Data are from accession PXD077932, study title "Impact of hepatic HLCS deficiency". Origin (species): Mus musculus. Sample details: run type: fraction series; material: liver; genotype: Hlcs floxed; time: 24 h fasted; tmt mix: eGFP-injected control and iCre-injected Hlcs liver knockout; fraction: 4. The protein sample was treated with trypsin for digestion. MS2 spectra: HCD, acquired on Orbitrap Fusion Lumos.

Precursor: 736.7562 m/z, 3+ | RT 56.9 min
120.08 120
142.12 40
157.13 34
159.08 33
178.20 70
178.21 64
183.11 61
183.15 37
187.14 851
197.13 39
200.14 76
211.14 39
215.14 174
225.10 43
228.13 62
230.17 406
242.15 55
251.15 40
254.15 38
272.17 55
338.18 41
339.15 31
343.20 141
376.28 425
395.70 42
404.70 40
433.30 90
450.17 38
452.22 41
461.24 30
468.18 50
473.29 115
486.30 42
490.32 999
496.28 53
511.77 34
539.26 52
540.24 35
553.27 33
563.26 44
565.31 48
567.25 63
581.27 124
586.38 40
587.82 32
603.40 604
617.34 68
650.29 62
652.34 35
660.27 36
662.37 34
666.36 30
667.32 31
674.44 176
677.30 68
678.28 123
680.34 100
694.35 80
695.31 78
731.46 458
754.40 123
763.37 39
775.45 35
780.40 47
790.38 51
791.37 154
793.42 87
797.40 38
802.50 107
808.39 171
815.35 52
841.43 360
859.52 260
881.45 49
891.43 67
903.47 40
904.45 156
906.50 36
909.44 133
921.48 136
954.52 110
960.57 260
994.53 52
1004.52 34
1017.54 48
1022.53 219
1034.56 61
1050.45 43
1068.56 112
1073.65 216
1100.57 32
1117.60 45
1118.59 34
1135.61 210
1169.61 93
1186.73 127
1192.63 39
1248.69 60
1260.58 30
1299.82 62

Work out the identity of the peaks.
376.28,y1
490.32,y2
603.40,y3
674.44,y4
731.46,y5
802.50,y6
859.52,y7
960.57,y8
1073.65,y9
1186.73,y10
1299.82,y11
215.14,b2
343.20,b3
909.44,b8
1022.53,b9
511.77,b9(2+)
1135.61,b10
1248.69,b11
473.29,y2-NH3
586.38,y3-NH3
197.13,b2-H2O
891.43,b8-H2O
1004.52,b9-H2O
1117.60,b10-H2O
1118.59,b10-NH3
187.14,a2
881.45,a8
994.53,a9
159.08,TG internal
200.14,QV-CO internal
225.10,SH internal
228.13,QV internal
242.15,IQ internal
251.15,HL internal
338.18,SHL internal
452.22,NSHL internal
468.18,ENSH internal
230.17,cleaved tag

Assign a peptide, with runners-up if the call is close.
TIQVENSHLILTGAGALNK(tmt)
Match confidence: secure